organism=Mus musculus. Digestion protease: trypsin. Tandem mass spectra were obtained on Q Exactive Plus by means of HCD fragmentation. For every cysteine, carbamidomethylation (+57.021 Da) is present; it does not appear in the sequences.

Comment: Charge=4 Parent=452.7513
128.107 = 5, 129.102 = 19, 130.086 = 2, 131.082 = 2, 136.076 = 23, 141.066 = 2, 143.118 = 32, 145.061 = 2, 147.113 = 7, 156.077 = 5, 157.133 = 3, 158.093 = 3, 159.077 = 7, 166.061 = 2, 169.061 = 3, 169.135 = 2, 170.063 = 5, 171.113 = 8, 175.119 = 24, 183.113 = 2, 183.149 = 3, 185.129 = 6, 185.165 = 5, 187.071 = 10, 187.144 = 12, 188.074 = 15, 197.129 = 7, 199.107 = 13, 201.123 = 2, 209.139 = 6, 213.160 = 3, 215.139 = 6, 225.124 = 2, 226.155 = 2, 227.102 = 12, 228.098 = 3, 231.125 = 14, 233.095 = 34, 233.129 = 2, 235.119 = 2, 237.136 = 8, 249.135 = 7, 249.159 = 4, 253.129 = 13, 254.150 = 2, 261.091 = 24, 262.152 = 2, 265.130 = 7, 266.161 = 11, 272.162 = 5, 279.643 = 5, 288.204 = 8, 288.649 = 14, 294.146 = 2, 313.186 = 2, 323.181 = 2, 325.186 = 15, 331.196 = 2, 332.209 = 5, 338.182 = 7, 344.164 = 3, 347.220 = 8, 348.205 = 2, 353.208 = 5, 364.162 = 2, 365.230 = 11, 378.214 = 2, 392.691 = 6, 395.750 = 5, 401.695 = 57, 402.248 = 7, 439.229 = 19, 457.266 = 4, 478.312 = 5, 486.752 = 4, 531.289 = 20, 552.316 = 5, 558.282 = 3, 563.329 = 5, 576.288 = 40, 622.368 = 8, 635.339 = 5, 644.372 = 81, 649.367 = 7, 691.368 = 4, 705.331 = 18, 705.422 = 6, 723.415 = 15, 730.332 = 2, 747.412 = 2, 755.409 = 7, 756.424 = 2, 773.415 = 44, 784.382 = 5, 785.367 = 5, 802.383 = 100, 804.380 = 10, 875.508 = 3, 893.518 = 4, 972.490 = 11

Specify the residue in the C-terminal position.
That is arginine (R).

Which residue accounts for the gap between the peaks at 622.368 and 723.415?
The two peaks differ by 101.047; this matches threonine (T), residue mass 101.048.

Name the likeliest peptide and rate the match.
KHVLSGTLGIPEHTYR, confident

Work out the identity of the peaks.
* 131.082 = internal GT-CO
* 136.076 = imm Y
* 141.066 = internal GT-H2O
* 143.118 = internal LG-CO
* 145.061 = internal SG
* 158.093 = y1-NH3
* 159.077 = internal GT
* 171.113 = internal LG
* 175.119 = y1
* 183.113 = internal LS-H2O
* 185.165 = internal VL-CO
* 187.144 = internal TL-CO
* 197.129 = internal TL-H2O
* 199.107 = internal PE-CO
* 201.123 = internal LS
* 209.139 = internal HV-CO
* 213.160 = internal VL
* 215.139 = internal TL
* 227.102 = internal PE
* 237.136 = internal HV
* 249.135 = b2-NH3
* 254.150 = internal GTL-H2O
* 266.161 = b2
* 272.162 = internal GTL
* 279.643 = y4-H2O^2+
* 288.649 = y4^2+
* 338.182 = y2
* 344.164 = y5-H2O^2+
* 347.220 = b3-H2O
* 348.205 = b3-NH3
* 353.208 = b7-H2O^2+
* 364.162 = internal PEH
* 365.230 = b3
* 392.691 = y6-H2O^2+
* 401.695 = y6^2+
* 439.229 = y3
* 478.312 = b4
* 486.752 = y8^2+
* 558.282 = y4-H2O
* 576.288 = y4
* 622.368 = b6
* 705.331 = y5
* 723.415 = b7
* 802.383 = y6
* 875.508 = b9-H2O
* 893.518 = b9
* 972.490 = y8

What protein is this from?
Thy-1 membrane glycoprotein (Thy1, P01831), residues 61 to 76.

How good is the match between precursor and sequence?
We calculate m/z 452.7508, so the error is +1.1 ppm.

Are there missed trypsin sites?
Yes, 1: after K1.